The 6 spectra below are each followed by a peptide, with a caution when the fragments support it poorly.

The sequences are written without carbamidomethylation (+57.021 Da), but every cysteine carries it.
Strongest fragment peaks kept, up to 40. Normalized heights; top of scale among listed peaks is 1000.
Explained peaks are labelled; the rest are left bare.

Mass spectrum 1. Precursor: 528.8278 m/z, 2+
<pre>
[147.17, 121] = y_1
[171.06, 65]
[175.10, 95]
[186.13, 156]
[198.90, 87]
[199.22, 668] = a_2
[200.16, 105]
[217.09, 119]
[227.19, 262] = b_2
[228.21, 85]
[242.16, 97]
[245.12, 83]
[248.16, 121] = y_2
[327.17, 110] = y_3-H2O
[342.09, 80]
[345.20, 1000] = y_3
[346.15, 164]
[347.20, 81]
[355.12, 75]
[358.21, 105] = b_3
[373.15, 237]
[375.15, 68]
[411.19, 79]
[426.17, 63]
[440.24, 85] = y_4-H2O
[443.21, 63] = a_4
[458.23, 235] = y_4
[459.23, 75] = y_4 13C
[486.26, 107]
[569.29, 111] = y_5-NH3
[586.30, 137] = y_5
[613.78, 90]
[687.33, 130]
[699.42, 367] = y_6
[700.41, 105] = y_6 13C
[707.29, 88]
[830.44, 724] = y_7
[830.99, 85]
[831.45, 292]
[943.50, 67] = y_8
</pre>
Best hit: LLMLQLPTK
Estimated probability: 0.99
Mods: none; Monoisotopic mass: 1055.6413 Da; Bond coverage: 8 of 8; From protein: Uncharacterized protein (Tery_3548, Q10YP0)

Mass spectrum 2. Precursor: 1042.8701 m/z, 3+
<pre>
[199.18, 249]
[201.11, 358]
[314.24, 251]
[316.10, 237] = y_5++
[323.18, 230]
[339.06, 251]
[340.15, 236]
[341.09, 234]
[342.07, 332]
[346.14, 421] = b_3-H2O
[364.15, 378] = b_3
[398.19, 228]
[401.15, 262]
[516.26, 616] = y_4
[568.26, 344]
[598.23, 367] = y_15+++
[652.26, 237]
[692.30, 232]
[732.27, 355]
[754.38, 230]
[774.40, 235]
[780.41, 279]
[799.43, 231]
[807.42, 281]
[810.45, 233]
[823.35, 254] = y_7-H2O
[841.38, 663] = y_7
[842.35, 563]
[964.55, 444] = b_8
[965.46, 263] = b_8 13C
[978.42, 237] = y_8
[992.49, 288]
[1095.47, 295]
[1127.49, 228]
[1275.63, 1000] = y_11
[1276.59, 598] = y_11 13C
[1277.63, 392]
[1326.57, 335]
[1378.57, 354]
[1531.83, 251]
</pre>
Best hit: EYAMLQNNLANALQYLPSLHPIDNNLR as its M+1 isotope
Estimated probability: 0.85
Mods: none; Monoisotopic mass: 3124.5764 Da; Bond coverage: 8 of 26; From protein: TPR repeat (Tery_3364, Q10Z58)

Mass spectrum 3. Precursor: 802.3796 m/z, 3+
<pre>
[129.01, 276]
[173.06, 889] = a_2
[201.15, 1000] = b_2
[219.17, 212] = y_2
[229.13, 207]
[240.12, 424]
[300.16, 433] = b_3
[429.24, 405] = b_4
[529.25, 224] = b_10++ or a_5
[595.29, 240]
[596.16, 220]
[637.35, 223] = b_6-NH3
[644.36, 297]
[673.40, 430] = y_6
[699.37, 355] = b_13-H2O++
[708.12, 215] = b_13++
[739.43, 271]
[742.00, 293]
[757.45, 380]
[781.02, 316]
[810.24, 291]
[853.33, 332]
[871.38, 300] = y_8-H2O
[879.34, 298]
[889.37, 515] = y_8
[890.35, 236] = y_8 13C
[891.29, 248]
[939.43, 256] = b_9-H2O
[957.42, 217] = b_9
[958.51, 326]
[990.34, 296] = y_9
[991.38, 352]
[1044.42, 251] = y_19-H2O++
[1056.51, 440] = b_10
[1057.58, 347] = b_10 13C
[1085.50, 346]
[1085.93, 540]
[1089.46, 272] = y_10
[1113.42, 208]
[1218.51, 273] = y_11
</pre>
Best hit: SLVEKPESSVMEVTSETTETVT, carrying a sodium ion in place of a proton (+21.982 Da) at an undetermined site
Estimated probability: 0.90
From protein: Large ribosomal subunit protein bL21 (rplU, Q10ZG6)

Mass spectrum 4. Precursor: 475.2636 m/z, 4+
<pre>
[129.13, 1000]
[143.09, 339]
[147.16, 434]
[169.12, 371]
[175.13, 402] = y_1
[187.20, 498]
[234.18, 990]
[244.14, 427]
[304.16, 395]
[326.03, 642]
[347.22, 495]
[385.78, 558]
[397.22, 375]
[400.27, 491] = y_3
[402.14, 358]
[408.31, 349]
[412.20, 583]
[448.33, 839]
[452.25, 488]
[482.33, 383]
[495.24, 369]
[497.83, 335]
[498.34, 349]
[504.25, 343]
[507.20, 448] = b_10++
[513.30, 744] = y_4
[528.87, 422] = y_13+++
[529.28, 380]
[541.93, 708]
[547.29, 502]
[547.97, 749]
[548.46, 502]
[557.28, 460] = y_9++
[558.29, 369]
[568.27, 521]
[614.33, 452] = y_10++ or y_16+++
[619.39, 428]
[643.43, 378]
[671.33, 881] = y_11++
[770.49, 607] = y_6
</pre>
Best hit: GSIGN(+0.98)KNLEVDKEIKPR
Estimated probability: 0.60
Competing matches: GSIGNKN(+0.98)LEVDKEIKPR (confidence 0.30)
The peaks do not settle the modification site.
From protein: Phycobiliprotein ApcE (Tery_2209, Q112Y6)

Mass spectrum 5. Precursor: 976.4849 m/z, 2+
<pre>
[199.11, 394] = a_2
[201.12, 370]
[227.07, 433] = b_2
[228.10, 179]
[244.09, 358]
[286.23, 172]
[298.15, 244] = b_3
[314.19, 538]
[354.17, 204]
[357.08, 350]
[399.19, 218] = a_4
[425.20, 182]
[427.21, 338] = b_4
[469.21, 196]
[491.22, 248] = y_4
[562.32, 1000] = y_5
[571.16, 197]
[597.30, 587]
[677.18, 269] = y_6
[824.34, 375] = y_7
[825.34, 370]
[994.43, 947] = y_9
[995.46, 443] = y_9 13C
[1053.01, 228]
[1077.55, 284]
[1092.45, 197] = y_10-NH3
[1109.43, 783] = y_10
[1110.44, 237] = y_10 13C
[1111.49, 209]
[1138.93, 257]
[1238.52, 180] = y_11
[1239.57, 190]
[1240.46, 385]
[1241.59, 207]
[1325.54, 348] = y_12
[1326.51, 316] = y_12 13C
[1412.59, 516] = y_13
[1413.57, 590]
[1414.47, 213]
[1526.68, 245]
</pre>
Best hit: LLAELSSEN(+0.98)GIFDASTQR
Estimated probability: 0.99
Mods: deamidation on N9; Monoisotopic mass: 1950.9535 Da; Bond coverage: 12 of 17; From protein: Sulfotransferase (Tery_1487, Q115P9)

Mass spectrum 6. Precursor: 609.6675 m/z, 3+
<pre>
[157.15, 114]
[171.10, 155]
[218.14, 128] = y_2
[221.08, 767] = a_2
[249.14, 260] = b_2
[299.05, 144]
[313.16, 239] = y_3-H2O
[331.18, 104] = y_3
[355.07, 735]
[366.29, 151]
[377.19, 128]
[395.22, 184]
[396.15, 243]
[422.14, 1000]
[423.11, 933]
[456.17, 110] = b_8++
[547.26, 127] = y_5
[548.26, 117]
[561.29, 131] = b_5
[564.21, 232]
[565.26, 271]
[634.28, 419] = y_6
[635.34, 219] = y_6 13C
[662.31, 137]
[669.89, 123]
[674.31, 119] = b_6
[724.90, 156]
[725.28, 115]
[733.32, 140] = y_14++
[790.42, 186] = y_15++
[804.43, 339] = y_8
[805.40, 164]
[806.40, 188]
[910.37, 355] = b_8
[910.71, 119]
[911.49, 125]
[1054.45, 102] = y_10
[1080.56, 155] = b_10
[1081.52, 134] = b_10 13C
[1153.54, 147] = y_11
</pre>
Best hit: TFIQALVDLGLSSEIAK, carrying a sodium ion in place of a proton (+21.982 Da) at an undetermined site
Estimated probability: 0.90
From protein: NAD(P)H-quinone oxidoreductase subunit 1 (ndhA, Q115G5)

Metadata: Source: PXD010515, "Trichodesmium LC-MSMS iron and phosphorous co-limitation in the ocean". Sample organism: Trichodesmium erythraeum IMS101. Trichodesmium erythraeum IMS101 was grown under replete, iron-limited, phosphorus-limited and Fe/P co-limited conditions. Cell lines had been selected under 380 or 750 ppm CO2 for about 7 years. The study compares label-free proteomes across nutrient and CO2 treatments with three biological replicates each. Recorded for this sample: strain: IMS101. Proteolysis: trypsin. What were the spectra measured on? Orbitrap Fusion. Fragments were measured at unit resolution, so match them within 0.5 m/z.